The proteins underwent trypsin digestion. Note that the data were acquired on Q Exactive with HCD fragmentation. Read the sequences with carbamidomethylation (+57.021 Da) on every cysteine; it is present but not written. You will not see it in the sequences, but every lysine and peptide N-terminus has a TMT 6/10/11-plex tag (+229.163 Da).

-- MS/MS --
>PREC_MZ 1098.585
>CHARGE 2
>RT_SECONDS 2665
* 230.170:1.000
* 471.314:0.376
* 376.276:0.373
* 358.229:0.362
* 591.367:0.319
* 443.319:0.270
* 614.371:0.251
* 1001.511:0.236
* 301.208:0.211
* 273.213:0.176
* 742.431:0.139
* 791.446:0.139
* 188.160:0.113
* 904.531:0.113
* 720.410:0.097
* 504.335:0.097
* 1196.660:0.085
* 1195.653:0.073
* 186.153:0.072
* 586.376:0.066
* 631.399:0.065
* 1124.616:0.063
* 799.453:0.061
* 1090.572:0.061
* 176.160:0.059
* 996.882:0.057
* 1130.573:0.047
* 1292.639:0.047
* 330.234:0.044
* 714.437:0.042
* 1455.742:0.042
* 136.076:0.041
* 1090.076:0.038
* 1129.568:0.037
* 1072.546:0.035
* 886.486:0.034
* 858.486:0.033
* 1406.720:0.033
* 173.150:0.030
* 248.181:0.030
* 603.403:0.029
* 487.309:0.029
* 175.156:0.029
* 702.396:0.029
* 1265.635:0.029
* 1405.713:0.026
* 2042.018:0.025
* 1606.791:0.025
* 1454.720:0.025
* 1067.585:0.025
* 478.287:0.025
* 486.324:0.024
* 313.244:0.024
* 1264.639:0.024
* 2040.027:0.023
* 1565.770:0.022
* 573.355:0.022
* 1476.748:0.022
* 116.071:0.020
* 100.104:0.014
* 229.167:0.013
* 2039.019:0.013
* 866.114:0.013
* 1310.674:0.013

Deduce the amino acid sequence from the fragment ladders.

Taking the precursor at m/z 1098.585 with its charge of 2+, we get a neutral mass of 2195.155 Da.

y series, C-terminal residue first, counted from water plus a proton (19.018):
y1 376.276: +357.258 = K(+229.16)
y2 504.335: +128.059 = Q
y3 591.367: +87.032 = S
y4 720.410: +129.043 = E
y5 791.446: +71.036 = A
y6 904.531: +113.085 = L/I
y7 1067.585: +163.054 = Y
y8 1124.616: +57.031 = G
y9 1195.653: +71.037 = A
y10 1310.674: +115.021 = D
Taking the last y ion from MH+ leaves 885.49 = a gap that this step does not resolve

b series, N-terminal residue first, counted from a proton (1.007):
b1 301.208: +300.201 = A with the terminal +229.16
b2 358.229: +57.021 = G
b3 471.314: +113.085 = L/I
b4 614.371: +143.057 = E(+14.02)
b5 742.431: +128.060 = Q
b6 799.453: +57.022 = G
b7 886.486: +87.033 = S
b8 1001.511: +115.025 = D
b9 1072.546: +71.035 = A
b10 1129.568: +57.022 = G
b11 1292.639: +163.071 = Y
b12 1405.713: +113.074 = L/I
b13 1476.748: +71.035 = A

So the match is AGLE(me)QGSDAGYLAESQK, and its mass works out to 2195.148 Da. These steps cannot tell L from I.

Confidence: very likely
Ion assignments:
  230.170 intact tag
  471.314 b3
  376.276 y1
  358.229 b2
  591.367 y3
  443.319 a3
  614.371 b4
  1001.511 b8
  301.208 b1
  273.213 a1
  742.431 b5
  791.446 y5
  904.531 y6
  720.410 y4
  504.335 y2
  1196.660 y9 isotope
  1195.653 y9
  586.376 a4
  1124.616 y8
  799.453 b6
  1090.572 parent-NH3++ isotope
  1130.573 b10 isotope
  1292.639 b11
  330.234 a2
  714.437 a5
  136.076 imm. Y
  1090.076 parent-NH3++
  1129.568 b10
  1072.546 b9
  886.486 b7
  858.486 a7
  1406.720 b12 isotope
  487.309 y2-NH3
  702.396 y4-H2O
  1265.635 a11 isotope
  1405.713 b12
  1067.585 y7
  486.324 y2-H2O
  1264.639 a11
  1565.770 y13-NH3
  573.355 y3-H2O
  1476.748 b13
  1310.674 y10